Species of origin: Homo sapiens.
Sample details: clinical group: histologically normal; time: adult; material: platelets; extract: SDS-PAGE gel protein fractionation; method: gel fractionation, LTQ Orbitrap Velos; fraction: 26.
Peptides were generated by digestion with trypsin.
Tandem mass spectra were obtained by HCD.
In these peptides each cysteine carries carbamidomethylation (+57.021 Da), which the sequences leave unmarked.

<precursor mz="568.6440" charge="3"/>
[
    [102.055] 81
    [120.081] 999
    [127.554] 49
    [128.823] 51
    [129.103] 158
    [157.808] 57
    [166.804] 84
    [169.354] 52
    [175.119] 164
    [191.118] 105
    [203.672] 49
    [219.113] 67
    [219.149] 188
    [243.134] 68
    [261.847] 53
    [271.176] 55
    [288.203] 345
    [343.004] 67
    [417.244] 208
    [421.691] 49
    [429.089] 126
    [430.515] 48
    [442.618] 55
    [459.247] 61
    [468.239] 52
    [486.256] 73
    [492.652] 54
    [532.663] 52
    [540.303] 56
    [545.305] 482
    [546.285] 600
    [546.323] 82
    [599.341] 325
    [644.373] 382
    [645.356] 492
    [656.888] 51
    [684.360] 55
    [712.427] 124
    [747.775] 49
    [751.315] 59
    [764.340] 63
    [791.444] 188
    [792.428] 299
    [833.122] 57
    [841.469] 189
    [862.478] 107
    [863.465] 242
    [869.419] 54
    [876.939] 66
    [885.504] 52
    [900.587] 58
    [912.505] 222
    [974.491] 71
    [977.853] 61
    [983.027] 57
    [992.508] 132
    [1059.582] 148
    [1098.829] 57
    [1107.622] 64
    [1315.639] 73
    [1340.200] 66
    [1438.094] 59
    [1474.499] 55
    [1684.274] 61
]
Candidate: VKEEIIEAFVQ(deam)ELR - 0.98
Formula: C77H126N18O25; Precursor mass error: -2.3 ppm; Matched intensity: 57%; Protein: Vasodilator-stimulated phosphoprotein (VASP, P50552); Taxon: Homo sapiens; Observed mass: 1702.910 Da; Order not shown by the fragments: V1-E4
Identified fragments:
[
    [102.055] 81 imm E
    [120.081] 999 imm F
    [127.554] 49 unassigned
    [128.823] 51 unassigned
    [129.103] 158 unassigned
    [157.808] 57 unassigned
    [166.804] 84 unassigned
    [169.354] 52 unassigned
    [175.119] 164 y1
    [191.118] 105 internal AF-CO
    [203.672] 49 unassigned
    [219.113] 67 internal AF
    [219.149] 188 unassigned
    [243.134] 68 internal EI
    [261.847] 53 unassigned
    [271.176] 55 y2-NH3
    [288.203] 345 y2
    [343.004] 67 unassigned
    [417.244] 208 y3
    [421.691] 49 unassigned
    [429.089] 126 unassigned
    [430.515] 48 unassigned
    [442.618] 55 unassigned
    [459.247] 61 unassigned
    [468.239] 52 unassigned
    [486.256] 73 b4
    [492.652] 54 unassigned
    [532.663] 52 unassigned
    [540.303] 56 unassigned
    [545.305] 482 unassigned
    [546.285] 600 y4
    [546.323] 82 unassigned
    [599.341] 325 b5
    [644.373] 382 unassigned
    [645.356] 492 y5
    [656.888] 51 unassigned
    [684.360] 55 unassigned
    [712.427] 124 b6
    [747.775] 49 unassigned
    [751.315] 59 unassigned
    [764.340] 63 unassigned
    [791.444] 188 unassigned
    [792.428] 299 y6
    [833.122] 57 unassigned
    [841.469] 189 b7
    [862.478] 107 unassigned
    [863.465] 242 y7
    [869.419] 54 unassigned
    [876.939] 66 unassigned
    [885.504] 52 unassigned
    [900.587] 58 unassigned
    [912.505] 222 b8
    [974.491] 71 y8-H2O
    [977.853] 61 unassigned
    [983.027] 57 unassigned
    [992.508] 132 y8
    [1059.582] 148 b9
    [1098.829] 57 unassigned
    [1107.622] 64 unassigned
    [1315.639] 73 unassigned
    [1340.200] 66 unassigned
    [1438.094] 59 unassigned
    [1474.499] 55 unassigned
    [1684.274] 61 unassigned
]